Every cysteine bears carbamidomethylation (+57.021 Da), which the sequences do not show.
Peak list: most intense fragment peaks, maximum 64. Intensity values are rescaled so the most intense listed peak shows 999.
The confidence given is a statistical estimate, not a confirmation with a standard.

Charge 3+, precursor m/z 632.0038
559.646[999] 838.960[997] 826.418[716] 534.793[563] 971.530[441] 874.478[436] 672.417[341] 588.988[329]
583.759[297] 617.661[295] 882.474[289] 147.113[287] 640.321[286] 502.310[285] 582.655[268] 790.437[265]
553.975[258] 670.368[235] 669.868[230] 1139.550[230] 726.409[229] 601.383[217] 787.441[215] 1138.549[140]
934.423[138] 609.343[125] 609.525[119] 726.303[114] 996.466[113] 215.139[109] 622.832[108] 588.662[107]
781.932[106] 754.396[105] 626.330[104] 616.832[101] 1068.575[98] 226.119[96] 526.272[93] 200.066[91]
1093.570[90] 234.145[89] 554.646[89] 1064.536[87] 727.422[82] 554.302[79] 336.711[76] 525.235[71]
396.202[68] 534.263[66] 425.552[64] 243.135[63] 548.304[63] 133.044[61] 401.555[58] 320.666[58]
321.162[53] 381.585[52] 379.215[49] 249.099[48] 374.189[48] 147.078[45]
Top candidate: [+43.0058]-SSPQIRNPPSDAVQRAK [0.99]
Mods: carbamylation on the N-terminus
Share of listed intensity explained: 63%
Cleavages seen: 13 of 16
Protein: Peripheral plasma membrane protein CASK (CASK, O14936)
Protein's organism: Homo sapiens
Stretches of unproven order: R6-N7, Q14-A16
Matched peaks: y1+ 147.11, b2-H2O+ 200.07, int. PQ 226.12, y6++ 336.71, y4+ 502.31, y10-NH3++ 526.27, y10++ 534.79, y15+++ 559.65, y5+ 601.38, int. PQIRN 609.34, prec-NH3+++ 626.33, y12++ 669.87, y12++ M+1 670.37, y6+ 672.42, y13++ 726.41, y14-NH3++ 781.93, y7+ 787.44, y14++ 790.44, b7+ 826.42, y15++ 838.96, y8+ 874.48, y16++ 882.47, y9+ 971.53, y10+ 1068.58

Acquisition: Derived from Homo sapiens. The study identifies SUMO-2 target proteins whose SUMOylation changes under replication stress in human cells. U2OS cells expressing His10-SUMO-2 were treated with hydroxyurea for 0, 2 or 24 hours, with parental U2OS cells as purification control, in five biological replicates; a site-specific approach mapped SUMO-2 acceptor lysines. Conditions of this sample: strain: U2OS; treatment: hydroxyurea; time: 24 h; extract: His10-SUMO-2 conjugate purification (denaturing). Digested with trypsin. Acquired with HCD fragmentation.